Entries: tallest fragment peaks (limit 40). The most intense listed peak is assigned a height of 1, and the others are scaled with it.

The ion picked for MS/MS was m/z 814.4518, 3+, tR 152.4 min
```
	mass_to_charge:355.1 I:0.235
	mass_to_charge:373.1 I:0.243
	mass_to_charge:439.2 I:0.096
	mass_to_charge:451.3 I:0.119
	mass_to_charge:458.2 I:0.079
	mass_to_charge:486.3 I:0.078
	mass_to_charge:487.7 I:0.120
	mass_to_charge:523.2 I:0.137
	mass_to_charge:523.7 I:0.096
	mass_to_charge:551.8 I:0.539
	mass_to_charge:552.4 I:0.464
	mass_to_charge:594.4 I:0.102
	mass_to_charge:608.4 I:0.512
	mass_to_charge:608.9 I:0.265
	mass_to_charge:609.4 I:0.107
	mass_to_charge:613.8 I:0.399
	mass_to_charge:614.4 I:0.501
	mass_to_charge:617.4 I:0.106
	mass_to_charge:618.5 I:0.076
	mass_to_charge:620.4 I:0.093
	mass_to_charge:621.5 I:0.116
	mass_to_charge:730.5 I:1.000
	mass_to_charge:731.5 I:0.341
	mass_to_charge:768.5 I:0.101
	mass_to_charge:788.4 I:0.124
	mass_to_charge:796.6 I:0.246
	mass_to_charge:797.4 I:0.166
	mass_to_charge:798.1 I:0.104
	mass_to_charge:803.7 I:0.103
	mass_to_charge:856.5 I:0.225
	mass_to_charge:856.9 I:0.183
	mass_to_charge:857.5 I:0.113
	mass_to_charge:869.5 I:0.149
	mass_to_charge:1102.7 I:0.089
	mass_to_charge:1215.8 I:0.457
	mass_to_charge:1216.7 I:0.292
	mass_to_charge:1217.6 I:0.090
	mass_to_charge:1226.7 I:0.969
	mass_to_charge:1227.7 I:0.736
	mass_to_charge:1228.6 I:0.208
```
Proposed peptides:
1) (+304.21)-IAAGLPM(+15.99)AGIPFLTTDLTYR - 90%
Modified residues: a TMTpro tag on the N-terminus and oxidation on M7
Formula: C106[13C]7H182N24[15N]2O31S
Monoisotopic mass: 2440.3361 Da
Mass error: -1.0 ppm
Bond coverage: 8 of 19
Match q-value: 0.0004
Protein: Transmembrane protein 126A (TMEM126A, Q9H061)
Species: Homo sapiens
Residues the ladder does not order: I1-G4, P6-G9, P11-L13, T15-D16, T18-R20
Assignments: 439.2: y3, 551.8: b9++, 552.4: y4, 608.4: b10++, 613.8: y10++, 617.4: b4, 730.5: b5 or b12++, 768.5: y6, 856.5: y15++, 869.5: y7, 1102.7: b9, 1215.8: b10, 1216.7: b10 13C, 1226.7: y10, 1227.7: y10 13C

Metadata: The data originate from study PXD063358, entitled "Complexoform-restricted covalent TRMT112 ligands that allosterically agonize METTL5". The specimen is from Homo sapiens. Chemical proteomic (activity-based protein profiling) study of bicyclopyrrolidine acrylamide stereoprobes to find proteins they engage stereoselectively in human cancer cells, leading to a TRMT112 ligand that acts only in the METTL5 complex. These runs are fractions of one TMT multiplex from protein-directed ABPP in Ramos cells pretreated with non-alkyne competitors or DMSO and then with stereomatched alkyne probes. The sample: strain: Ramos; material: cells; extract: streptavidin enrichment of probe-labelled proteins (protein-directed ABPP); method: TMT multiplex, MS3, Orbitrap; multiplexed conditions: DMSO or competitors FWG-1A, FWG-1B, FWG-2A, FWG-2B (50 µM, 3 h) followed by alkyne probes FWG-3A, FWG-3B, FWG-4A, FWG-4B (10 µM, 1 h); fraction: 01. Digestion: trypsin. Fragmentation | CID. Low-resolution MS/MS; allow 0.5 m/z on fragment masses.